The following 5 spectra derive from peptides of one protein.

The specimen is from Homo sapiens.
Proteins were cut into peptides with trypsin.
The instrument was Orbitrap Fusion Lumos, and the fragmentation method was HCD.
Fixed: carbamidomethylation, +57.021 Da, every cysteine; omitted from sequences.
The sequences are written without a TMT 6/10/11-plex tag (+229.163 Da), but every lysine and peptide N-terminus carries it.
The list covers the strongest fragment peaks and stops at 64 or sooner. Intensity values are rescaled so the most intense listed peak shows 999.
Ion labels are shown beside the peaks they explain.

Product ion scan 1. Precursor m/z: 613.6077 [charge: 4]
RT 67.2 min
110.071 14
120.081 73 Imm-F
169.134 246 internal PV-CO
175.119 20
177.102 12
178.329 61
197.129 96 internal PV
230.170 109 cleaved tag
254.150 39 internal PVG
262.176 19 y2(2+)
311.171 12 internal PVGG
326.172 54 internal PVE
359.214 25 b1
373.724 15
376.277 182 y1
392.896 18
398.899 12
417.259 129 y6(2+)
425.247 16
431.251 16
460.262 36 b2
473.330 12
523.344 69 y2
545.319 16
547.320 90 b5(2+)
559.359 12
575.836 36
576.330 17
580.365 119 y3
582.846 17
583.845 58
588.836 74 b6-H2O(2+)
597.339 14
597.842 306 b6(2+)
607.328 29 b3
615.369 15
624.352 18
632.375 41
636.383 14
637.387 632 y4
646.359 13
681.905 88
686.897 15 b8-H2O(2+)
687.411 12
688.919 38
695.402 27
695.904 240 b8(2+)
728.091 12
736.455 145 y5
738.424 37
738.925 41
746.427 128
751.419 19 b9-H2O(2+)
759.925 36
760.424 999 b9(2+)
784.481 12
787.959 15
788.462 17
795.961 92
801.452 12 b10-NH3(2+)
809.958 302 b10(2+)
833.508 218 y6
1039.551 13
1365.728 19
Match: ETFEKTPVEVPVGGFK (confident, 99%)

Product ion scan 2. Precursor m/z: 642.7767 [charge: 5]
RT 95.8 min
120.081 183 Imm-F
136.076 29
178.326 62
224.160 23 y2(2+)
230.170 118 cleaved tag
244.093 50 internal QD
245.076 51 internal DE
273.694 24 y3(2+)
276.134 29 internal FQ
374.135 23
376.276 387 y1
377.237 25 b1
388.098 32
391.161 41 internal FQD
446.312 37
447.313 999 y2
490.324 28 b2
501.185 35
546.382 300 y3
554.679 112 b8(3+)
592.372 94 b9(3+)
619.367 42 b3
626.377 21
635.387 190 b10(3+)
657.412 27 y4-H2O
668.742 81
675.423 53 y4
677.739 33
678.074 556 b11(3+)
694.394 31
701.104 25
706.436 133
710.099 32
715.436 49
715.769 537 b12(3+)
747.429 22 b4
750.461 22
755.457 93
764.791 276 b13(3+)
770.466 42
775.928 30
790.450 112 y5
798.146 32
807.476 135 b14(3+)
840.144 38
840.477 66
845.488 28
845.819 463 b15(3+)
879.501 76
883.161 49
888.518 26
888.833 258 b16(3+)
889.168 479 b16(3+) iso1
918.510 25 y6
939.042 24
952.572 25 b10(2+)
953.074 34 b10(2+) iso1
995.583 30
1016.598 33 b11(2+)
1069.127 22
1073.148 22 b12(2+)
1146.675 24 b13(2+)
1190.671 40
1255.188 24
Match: FIEQEKAKLEQLFQDEVAK (confident, 99%)

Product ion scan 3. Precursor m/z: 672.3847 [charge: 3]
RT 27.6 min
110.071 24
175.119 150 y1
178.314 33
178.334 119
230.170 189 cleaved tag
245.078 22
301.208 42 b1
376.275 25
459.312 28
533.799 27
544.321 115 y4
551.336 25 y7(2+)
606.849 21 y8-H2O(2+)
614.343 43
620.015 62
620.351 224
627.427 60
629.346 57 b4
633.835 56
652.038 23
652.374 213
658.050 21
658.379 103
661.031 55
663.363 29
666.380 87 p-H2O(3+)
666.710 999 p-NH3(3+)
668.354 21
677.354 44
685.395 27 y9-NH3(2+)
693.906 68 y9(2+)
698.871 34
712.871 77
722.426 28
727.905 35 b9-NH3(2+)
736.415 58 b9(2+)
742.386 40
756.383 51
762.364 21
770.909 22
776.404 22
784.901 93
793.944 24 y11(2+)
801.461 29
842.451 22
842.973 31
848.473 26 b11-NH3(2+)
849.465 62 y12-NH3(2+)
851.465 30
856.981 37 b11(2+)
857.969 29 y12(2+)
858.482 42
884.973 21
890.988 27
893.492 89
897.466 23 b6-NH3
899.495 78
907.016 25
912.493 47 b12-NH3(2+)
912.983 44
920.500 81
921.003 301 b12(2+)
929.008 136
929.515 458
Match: AQAEREAKELQQR (confident, 99%)

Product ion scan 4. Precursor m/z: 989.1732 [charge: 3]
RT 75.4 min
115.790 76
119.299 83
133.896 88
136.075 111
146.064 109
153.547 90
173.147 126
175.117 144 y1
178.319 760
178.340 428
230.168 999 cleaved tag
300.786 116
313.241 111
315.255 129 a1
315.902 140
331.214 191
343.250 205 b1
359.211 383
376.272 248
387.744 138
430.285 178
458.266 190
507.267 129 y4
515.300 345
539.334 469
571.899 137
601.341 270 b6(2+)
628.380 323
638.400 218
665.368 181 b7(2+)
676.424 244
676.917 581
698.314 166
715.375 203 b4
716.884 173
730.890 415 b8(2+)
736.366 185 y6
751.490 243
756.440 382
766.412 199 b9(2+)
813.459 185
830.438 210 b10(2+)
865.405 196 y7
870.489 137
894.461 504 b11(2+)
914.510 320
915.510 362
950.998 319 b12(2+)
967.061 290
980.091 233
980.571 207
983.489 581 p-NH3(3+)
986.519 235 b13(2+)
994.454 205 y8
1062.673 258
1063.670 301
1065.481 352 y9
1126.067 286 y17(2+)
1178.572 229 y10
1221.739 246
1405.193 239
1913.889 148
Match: LQEDKEQMAQQLAEETQGFQR (confident, 99%)

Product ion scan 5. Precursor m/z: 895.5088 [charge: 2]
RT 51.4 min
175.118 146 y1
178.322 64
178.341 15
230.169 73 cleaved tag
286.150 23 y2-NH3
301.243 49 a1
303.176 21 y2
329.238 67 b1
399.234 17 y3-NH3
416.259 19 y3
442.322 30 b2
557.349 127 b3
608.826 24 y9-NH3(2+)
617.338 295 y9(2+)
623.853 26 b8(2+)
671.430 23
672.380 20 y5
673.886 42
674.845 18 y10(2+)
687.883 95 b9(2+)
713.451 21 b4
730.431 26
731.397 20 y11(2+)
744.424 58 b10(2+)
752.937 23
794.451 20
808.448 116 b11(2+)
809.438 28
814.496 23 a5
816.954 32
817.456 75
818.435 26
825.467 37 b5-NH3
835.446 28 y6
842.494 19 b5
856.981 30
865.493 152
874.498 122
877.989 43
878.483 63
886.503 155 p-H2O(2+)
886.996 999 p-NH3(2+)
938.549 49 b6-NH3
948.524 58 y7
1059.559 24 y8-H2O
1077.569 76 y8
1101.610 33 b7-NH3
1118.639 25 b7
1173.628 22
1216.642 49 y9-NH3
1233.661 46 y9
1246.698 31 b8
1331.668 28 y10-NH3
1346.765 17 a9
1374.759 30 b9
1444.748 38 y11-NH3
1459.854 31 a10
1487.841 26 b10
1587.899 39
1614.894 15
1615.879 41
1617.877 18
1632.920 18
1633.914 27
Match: VIDRELYQQLQR (confident, 99%)

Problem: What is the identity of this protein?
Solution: Plectin (PLEC, Q15149).